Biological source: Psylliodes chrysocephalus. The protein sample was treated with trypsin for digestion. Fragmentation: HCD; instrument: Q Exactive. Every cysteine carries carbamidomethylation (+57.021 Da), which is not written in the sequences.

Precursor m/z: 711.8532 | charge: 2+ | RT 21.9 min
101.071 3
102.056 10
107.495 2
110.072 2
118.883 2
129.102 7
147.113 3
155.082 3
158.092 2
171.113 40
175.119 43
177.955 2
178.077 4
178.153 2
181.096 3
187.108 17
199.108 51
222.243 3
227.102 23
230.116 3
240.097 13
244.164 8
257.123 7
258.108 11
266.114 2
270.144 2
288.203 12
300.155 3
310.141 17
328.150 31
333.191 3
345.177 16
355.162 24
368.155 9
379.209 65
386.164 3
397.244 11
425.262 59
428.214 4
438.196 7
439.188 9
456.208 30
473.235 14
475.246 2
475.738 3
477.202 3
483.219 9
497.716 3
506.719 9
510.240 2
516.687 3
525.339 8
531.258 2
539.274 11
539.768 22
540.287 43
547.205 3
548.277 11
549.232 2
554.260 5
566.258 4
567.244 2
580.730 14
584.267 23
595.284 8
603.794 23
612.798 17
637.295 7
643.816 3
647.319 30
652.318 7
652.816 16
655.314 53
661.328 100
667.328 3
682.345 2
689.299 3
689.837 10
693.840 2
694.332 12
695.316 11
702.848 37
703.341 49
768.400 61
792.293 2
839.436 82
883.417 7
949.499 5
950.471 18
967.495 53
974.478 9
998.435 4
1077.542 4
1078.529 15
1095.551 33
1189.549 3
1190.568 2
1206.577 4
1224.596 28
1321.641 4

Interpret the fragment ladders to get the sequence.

The precursor m/z of 711.8532 at charge 2+ translates to a neutral mass of 1421.692 Da.

y fragments, read from the C-terminus, starting with one water and one proton (19.018):
y1 175.119: +156.101 = R
y2 288.203: +113.084 = L/I
y3 425.262: +137.059 = H
y4 540.287: +115.025 = D
y ion 839.436: +299.149 = a mass that would fit L/I + W
y ion 967.495: +128.059 = Q
y ion 1095.551: +128.056 = Q
y ion 1224.596: +129.045 = E
y ion 1321.641: +97.045 = P
From the last y ion up to MH+: 101.06 = T

b ions: N-terminus first, starting mass one proton (1.007):
b2 199.108: +198.101 = a mass that would fit P + T
b3 328.150: +129.042 = E
b4 456.208: +128.058 = Q
b5 584.267: +128.059 = Q
b ion 883.417: +299.150 = a mass that would fit L/I + W
b ion 998.435: +115.018 = D
Subtracting water and the last b ion from MH+: 406.25 = a gap, left open

So far the sequence reads TPEQQ<299.150>DHLR, with masses in place of the unread parts. Leu and Ile weigh the same, so both are written L.

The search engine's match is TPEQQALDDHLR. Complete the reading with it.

299.150 = ALD (calculated 299.148)
The peptide's calculated mass is 1421.690 Da.

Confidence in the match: confident
Peak annotations:
- 101.071: imm Q
- 102.056: imm E
- 110.072: imm H
- 158.092: y1-NH3
- 171.113: a2
- 175.119: y1
- 181.096: b2-H2O
- 199.108: b2
- 227.102: int PE
- 240.097: int EQ-H2O
- 257.123: int QQ
- 258.108: int EQ
- 288.203: y2
- 300.155: a3
- 310.141: b3-H2O
- 328.150: b3
- 355.162: int PEQ
- 368.155: int EQQ-H2O
- 386.164: int EQQ
- 425.262: y3
- 428.214: a4
- 438.196: b4-H2O
- 456.208: b4
- 475.246: y8-H2O^2+
- 475.738: y8-NH3^2+
- 483.219: int PEQQ
- 539.274: y9-H2O^2+
- 539.768: y9-NH3^2+
- 540.287: y4
- 548.277: y9^2+
- 554.260: int PEQQA
- 566.258: b5-H2O
- 567.244: b5-NH3
- 584.267: b5
- 603.794: y10-H2O^2+
- 612.798: y10^2+
- 637.295: b6-H2O
- 652.318: y11-H2O^2+
- 652.816: y11-NH3^2+
- 661.328: y11^2+
- 702.848: parent-H2O^2+
- 703.341: parent-NH3^2+
- 839.436: y7
- 883.417: b8
- 950.471: y8-NH3
- 967.495: y8
- 998.435: b9
- 1077.542: y9-H2O
- 1078.529: y9-NH3
- 1095.551: y9
- 1206.577: y10-H2O
- 1224.596: y10
- 1321.641: y11